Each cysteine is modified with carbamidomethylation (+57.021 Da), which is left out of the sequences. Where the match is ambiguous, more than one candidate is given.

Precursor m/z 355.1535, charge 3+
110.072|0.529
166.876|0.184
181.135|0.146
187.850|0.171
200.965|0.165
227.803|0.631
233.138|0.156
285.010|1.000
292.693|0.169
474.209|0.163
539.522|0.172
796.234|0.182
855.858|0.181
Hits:
  GMDLGM[Oxidation]MHR | unlikely
  GMDLGMM[Oxidation]HR | unlikely
  GM[Oxidation]DLGMMHR | unlikely
These differ only in where the modification sits.
Neutral mass: 1062.439 Da
Ions assigned (best match): 110.072 = immonium H, 474.209 = b5

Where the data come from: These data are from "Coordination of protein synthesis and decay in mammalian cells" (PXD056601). The analysed material came from Mus musculus. Protease for the digest: trypsin. Fragmentation was carried out by HCD, with Orbitrap Exploris 480 as the instrument.